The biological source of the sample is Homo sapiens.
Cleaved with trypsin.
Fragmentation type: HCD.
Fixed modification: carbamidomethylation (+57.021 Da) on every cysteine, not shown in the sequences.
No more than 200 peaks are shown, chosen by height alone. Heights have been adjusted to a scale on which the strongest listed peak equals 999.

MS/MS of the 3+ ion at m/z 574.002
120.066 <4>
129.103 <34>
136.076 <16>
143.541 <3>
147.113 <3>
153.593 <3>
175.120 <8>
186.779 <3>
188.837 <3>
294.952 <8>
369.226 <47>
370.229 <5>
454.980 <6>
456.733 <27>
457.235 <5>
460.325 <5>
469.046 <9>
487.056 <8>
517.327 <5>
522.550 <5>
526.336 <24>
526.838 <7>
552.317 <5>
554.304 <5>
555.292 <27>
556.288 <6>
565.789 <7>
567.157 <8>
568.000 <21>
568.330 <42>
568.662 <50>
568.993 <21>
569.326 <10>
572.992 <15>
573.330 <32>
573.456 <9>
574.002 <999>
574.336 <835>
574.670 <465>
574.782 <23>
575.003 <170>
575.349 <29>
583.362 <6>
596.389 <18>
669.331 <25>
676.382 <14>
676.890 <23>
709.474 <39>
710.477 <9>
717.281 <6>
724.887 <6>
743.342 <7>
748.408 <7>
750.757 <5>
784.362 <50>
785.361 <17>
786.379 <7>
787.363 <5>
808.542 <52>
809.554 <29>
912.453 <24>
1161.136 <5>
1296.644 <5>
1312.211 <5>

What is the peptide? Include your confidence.
QRLVVLVKDNGEPPR
Assignment confidence: secure, 99%
Not ruled out: none close

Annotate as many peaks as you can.
175.120 = y1 +R | 369.226 = y3 +PP | 555.292 = y5 +GE | 669.331 = y6 +N | 784.362 = y7 +D | 912.453 = y8 +K | 456.733 = y8 2+ | 596.389 = b5 | 709.474 = b6 +L | 808.542 = b7 +V | 526.336 = b9 2+ +KD | 583.362 = b10 2+ +N | 517.327 = b9-H2O 2+ | 568.000 = precursor-H2O 3+ | 568.330 = precursor-NH3 3+ | 574.002 = precursor 3+ | 370.229 = y3 isotope | 457.235 = y8 2+ isotope | 526.838 = b9 2+ isotope | 568.662 = precursor-NH3 3+ isotope | 568.993 = precursor-NH3 3+ 2nd isotope | 569.326 = precursor-NH3 3+ 3rd isotope | 574.336 = precursor 3+ isotope | 574.670 = precursor 3+ 2nd isotope | 575.003 = precursor 3+ 3rd isotope | 710.477 = b6 isotope | 785.361 = y7 isotope

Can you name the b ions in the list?
b5, b6, b7, b9 and b10.

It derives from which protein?
Protocadherin beta-16 (PCDHB16, Q9NRJ7), residues 638 to 652 (shared; other genes: 2).